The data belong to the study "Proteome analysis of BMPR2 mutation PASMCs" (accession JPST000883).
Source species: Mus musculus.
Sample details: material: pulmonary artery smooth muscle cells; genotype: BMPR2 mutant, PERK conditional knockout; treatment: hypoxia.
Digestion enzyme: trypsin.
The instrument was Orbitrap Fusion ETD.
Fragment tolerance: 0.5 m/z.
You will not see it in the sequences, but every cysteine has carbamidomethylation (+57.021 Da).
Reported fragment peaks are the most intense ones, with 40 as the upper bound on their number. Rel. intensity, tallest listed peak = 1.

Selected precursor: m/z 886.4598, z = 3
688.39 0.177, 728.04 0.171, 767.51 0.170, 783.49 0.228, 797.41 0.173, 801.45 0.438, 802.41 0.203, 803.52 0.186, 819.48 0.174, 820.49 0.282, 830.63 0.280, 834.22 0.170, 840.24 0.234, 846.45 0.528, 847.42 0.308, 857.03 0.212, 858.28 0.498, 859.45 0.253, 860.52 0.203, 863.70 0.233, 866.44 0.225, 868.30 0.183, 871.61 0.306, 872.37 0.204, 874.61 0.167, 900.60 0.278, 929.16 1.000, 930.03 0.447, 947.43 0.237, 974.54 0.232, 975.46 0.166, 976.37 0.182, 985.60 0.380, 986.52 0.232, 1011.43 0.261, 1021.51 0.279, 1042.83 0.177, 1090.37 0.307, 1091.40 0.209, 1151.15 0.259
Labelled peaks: 688.39 b7, 728.04 b15^2, 783.49 b8-H2O, 801.45 b8, 802.41 b8+i, 846.45 y8, 847.42 y8+i, 858.28 b9, 859.45 b9+i, 871.61 y16^2, 900.60 y17^2, 929.16 y18^2, 985.60 y19^2, 1090.37 y10, 1091.40 y10+i
Best hit: LSTAMALIGGPPVVFLDEPTTGMDPK
P(correct): 90%
Formula: C119H193N27O37S2
Precursor mass error: +3.1 ppm
Explained intensity: 49%
Bond coverage: 7 of 25
From protein: Phospholipid-transporting ATPase ABCA1 (Abca1, P41233)
Location: 2053-2078
Taxon: Mus musculus
Precursor neutral mass: 2656.358 Da